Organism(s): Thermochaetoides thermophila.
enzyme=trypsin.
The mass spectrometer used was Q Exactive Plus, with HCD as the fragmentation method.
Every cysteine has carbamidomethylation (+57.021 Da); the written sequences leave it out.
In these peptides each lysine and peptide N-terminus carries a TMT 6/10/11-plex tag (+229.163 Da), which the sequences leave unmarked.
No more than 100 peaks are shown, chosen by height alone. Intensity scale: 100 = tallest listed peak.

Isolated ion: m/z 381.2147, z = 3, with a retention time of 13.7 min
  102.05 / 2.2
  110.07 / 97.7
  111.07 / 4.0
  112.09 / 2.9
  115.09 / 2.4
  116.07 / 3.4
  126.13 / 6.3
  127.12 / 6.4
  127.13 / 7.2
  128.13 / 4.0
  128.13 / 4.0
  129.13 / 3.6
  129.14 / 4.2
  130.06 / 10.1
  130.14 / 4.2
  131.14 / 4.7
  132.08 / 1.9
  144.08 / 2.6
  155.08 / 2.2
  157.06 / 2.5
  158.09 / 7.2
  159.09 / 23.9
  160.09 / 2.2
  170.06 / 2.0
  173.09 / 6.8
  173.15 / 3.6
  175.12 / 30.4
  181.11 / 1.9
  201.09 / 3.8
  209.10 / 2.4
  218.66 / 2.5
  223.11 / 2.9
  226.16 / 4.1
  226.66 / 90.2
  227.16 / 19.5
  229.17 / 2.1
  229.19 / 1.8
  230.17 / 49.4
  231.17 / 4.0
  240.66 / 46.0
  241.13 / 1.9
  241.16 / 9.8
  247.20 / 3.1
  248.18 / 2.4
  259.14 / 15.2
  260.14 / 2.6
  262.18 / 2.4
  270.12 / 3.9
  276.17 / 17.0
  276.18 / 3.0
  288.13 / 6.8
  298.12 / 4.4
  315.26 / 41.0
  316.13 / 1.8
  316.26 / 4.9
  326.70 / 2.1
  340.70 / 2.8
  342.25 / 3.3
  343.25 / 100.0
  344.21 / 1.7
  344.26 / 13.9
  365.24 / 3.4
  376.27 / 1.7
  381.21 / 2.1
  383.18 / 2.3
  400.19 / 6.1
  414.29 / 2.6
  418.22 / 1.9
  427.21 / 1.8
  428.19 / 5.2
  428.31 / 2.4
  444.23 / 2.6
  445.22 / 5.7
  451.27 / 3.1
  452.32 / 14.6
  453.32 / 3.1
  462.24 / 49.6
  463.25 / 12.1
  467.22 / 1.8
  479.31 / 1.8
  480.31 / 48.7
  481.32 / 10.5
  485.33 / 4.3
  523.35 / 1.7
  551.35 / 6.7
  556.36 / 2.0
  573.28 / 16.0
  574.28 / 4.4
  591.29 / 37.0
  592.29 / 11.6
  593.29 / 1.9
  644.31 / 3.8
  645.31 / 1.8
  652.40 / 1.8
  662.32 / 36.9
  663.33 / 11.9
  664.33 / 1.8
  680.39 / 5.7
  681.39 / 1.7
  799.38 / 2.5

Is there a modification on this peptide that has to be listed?
Modifications to report: none.

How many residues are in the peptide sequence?
Peptide length = 7 residues.

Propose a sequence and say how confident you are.
LHAEWTR (confidence 0.99)

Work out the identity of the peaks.
102.05 = immonium E; 110.07 = immonium H; 111.07 = immonium H isotope; 112.09 = immonium R-NH3; 126.13 = reporter; 127.12 = reporter; 127.13 = reporter; 128.13 = reporter; 128.13 = reporter; 129.13 = reporter; 129.14 = reporter; 130.14 = reporter; 131.14 = reporter; 158.09 = y1-NH3+; 159.09 = immonium W; 160.09 = immonium W isotope; 173.09 = int. AE-CO; 175.12 = y1+; 181.11 = int. HA-CO; 201.09 = int. AE; 209.10 = int. HA; 223.11 = y3-NH3++; 230.17 = whole tag; 231.17 = whole tag isotope; 240.66 = b2++; 241.16 = b2++ isotope; 259.14 = y2-NH3+; 260.14 = int. WT-CO; 270.12 = int. WT-H2O; 276.17 = y2+; 276.18 = b3++; 288.13 = int. WT; 298.12 = int. EW-H2O; 315.26 = a1+; 316.13 = int. EW; 316.26 = a1+ isotope; 340.70 = b4++; 343.25 = b1+; 344.26 = b1+ isotope; 381.21 = precursor+++; 400.19 = y6++; 444.23 = y3-H2O+; 445.22 = y3-NH3+; 452.32 = a2+; 453.32 = a2+ isotope; 462.24 = y3+; 463.25 = y3+ isotope; 480.31 = b2+; 481.32 = b2+ isotope; 523.35 = a3+; 551.35 = b3+; 573.28 = y4-H2O+; 574.28 = y4-H2O+ isotope; 591.29 = y4+; 592.29 = y4+ isotope; 593.29 = y4+ 2nd isotope; 644.31 = y5-H2O+; 652.40 = a4+; 662.32 = y5+; 663.33 = y5+ isotope; 664.33 = y5+ 2nd isotope; 680.39 = b4+; 681.39 = b4+ isotope; 799.38 = y6+

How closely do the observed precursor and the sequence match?
Using the theoretical m/z of 381.2154, one obtains an error of -1.8 ppm.

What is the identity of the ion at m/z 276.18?
Peak at m/z 276.18, assigned b3++: the first 3 residues (LHA), charge 2+.